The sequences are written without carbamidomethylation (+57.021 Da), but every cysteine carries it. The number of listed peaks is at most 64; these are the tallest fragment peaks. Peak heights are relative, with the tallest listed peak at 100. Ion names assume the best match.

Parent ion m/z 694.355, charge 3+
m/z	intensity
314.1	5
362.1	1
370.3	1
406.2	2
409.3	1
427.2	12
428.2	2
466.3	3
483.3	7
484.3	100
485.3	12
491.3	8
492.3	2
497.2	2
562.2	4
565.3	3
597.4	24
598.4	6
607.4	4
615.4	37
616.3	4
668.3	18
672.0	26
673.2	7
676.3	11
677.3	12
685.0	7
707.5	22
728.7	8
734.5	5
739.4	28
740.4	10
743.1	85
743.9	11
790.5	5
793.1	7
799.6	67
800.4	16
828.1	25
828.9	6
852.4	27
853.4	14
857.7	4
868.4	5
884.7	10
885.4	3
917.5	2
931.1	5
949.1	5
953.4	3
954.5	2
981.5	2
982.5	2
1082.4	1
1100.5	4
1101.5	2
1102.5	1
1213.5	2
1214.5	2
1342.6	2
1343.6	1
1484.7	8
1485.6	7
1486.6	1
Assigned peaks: y2 +ER[Label:13C(6)15N(4)] (314.1), y3 +L (427.2), y4 +G (484.3), y5 +L (597.4), y6 +A (668.3), y7 +A (739.4), y8 +E (868.4), y9 +L (981.5), y9^2+ (491.3), y11^2+ +TM[Oxidation] (615.4), y13^2+ +LI (728.7), y14^2+ +E (793.1), y16^2+ +FE (931.1), b4 (497.2), b7 +ELI (852.4), b8 +T (953.4), b9 +M[Oxidation] (1100.5), b10 +L (1213.5), b10^2+ (607.4), b11 +E (1342.6), b12^2+ +A (707.5), b13 +A (1484.7), b13^2+ (743.1), b14^2+ +L (799.6), b15^2+ +G (828.1), b16^2+ +L (884.7), b17^2+ +E (949.1), y4-H2O (466.3), b14-H2O^2+ (790.5), y12^2+ or b11^2+ (672.0), y3 isotope (428.2), y4 isotope (485.3), y7 isotope (740.4), b7 isotope (853.4), b8 isotope (954.5), y9 isotope (982.5), b9 isotope (1101.5), b11 isotope (1343.6), b13 isotope (1485.6)
Proposed sequence: GYFEELITM[Oxidation]LEAALGLER[Label:13C(6)15N(4)]
Confidence in the match: 99%
Modified residues: oxidation on M9 and a heavy SILAC label on R18
Molecular formula: C87[13C]6H147N17[15N]4O30S
Share of listed intensity explained: 83%
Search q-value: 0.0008
Source protein: Clathrin heavy chain 1 (CLTC, Q00610)
Residues: 1294-1311
Organism: Homo sapiens
Observed mass: 2080.043 Da
Residues the ladder does not order: G1-Y2, F3-E4

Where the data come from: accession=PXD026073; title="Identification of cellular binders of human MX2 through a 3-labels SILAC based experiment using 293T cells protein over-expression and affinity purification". Taxonomy: Homo sapiens. SILAC-labelled 293T cells transfected with tagged constructs; streptavidin affinity purification; pooled samples on SDS-PAGE, in-gel trypsin digestion; nanoLC C18 reversed phase, Orbitrap Velos Pro, data-dependent Top20 CID. Experimental condition: strain: 293T; material: cell lysate; extract: streptavidin affinity purification. enzyme=trypsin. Which instrument? LTQ Orbitrap Velos. Fragment m/z values are accurate only to about 0.5.